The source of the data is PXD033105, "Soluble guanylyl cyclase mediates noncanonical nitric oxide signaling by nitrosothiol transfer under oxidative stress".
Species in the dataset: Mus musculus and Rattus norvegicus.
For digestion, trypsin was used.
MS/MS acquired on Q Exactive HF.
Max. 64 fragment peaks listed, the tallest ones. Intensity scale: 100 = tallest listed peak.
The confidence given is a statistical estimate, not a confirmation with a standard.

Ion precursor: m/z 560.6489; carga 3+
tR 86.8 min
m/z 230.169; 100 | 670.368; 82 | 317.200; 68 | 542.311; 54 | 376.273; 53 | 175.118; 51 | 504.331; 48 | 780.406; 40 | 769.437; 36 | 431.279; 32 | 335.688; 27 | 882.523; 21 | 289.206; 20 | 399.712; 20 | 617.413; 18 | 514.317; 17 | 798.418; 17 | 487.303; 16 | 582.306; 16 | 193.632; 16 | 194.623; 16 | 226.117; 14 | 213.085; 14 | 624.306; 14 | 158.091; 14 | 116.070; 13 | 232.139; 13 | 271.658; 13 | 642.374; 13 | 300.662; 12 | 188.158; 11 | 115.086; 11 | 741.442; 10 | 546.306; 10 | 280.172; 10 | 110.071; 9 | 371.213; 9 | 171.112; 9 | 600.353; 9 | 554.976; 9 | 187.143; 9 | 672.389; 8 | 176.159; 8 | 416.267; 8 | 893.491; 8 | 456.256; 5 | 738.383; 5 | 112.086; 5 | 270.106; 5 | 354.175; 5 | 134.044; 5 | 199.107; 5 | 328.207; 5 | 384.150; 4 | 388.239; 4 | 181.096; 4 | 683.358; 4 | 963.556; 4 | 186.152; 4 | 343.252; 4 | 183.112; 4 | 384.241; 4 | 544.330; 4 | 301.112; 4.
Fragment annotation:
112.086	imm R-17
158.091	y1-17
171.112	int(PT-28)
175.118	y1
181.096	int(PT-18)
194.623	y3^2
199.107	int(PT)
213.085	int(PD)
226.117	int(PQ)
230.169	cleaved tag
270.106	int(PDG)
289.206	a1
300.662	y5^2
317.200	b1
354.175	int(PQQ)
371.213	y3-17
388.239	y3
399.712	y7^2
456.256	y8^2
514.317	a3
542.311	b3
554.976	p-17^3
582.306	y5-18
624.306	int(PTPDGR)
642.374	a4
670.368	b4
683.358	y6-18
741.442	a5
769.437	b5
780.406	y7-18
798.418	y7
882.523	b6
893.491	y8-18
Best candidate: (tmt)-SPQQVLPTPDGRR, secure
Modified residues: a TMT 6/10/11-plex tag on the N-terminus
Elemental formula: C69[13C]4H123N22[15N]O22
Theoretical neutral mass: 1678.9318 Da
Protein match: NADPH:adrenodoxin oxidoreductase, mitochondrial (Fdxr, P56522)
Precursor neutral mass: 1678.925 Da